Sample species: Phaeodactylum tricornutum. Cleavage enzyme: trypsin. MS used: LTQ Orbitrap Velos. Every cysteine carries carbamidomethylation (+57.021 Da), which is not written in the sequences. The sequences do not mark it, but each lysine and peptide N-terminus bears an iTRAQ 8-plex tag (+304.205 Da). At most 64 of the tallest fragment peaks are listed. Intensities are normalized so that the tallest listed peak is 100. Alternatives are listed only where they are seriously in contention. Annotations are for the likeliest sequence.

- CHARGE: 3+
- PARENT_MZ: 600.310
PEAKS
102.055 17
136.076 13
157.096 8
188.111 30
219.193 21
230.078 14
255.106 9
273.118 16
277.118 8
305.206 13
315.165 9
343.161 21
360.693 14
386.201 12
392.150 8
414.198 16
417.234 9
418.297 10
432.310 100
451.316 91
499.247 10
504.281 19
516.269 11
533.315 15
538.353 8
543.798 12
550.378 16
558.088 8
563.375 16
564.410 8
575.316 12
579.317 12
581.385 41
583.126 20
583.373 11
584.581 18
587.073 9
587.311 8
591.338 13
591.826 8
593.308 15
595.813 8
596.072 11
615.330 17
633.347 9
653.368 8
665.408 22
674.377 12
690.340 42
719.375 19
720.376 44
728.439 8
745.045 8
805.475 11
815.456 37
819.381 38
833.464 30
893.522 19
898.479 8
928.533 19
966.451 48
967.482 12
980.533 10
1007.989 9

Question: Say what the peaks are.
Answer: 504.281 y4+ | 575.316 y5+ | 690.340 y6+ | 819.381 y7+ | 966.451 y8+ | 591.338 b3+ | 720.376 b4+ | 833.464 b5+ | 980.533 b6+ | 815.456 b5-H2O+ | 805.475 a5+ | 102.055 immonium E

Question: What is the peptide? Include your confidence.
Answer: SAQELFEDALESR (confidence 99%)

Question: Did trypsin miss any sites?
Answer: No missed sites.